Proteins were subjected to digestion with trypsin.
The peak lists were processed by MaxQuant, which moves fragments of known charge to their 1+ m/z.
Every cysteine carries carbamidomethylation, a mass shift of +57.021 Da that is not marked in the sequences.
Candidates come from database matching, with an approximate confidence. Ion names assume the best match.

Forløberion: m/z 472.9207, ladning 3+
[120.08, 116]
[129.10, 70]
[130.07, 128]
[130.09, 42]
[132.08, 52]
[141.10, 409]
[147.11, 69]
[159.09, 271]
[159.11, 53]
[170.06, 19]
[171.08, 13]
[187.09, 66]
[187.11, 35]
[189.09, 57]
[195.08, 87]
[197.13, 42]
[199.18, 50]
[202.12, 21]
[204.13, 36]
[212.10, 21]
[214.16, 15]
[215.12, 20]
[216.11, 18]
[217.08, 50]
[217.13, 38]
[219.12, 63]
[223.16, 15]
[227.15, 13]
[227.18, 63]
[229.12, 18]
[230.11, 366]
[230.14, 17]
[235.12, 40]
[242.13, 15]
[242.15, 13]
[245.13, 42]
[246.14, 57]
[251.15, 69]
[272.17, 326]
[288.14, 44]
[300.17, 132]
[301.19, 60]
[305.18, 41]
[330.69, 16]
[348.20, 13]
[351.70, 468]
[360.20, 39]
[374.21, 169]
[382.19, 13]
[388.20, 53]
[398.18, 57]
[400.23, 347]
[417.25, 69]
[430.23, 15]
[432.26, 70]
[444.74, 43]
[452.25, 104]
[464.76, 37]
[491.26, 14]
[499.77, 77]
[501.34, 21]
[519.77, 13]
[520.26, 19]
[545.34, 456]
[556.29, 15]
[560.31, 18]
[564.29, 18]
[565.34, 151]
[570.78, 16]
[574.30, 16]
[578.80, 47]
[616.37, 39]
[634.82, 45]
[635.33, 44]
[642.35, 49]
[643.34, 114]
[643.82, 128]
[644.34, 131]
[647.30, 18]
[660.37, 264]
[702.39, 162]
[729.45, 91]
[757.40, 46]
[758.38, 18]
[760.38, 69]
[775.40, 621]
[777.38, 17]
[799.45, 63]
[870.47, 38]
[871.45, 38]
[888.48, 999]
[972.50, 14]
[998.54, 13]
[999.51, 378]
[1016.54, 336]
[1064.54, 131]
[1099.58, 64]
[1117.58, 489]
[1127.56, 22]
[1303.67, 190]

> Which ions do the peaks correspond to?
888.48 y7, 775.40 y6, 1117.58 y9, 545.34 y4, 999.51 y8-NH3, 230.11 internal-TQ, 1016.54 y8, 272.17 a2, 159.09 immonium W, 660.37 y5, 1303.67 y10, 300.17 b2, 643.82 y10-NH3++, 643.34 y5-NH3, 499.77 y8-H2O++, 129.10 y1-H2O, 432.26 y3, 147.11 y1, 1099.58 y9-H2O, 388.20 y6++, 288.14 internal-WT, 444.74 y7++, 130.09 y1-NH3, 871.45 y7-NH3, 870.47 y7-H2O, 202.12 internal-TQ-CO, 212.10 internal-TQ-H2O, 229.12 internal-ID, 330.69 y5++, 214.16 internal-QI-CO, 242.15 internal-QI

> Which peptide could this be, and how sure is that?
IWTQIDDIREK 99%

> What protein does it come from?
Dynein heavy chain, cytoplasmic (LOC118274050, A0A9R0EEP0, Spodoptera frugiperda), residues 1331 to 1341; the same sequence is also encoded elsewhere (other genes: 2).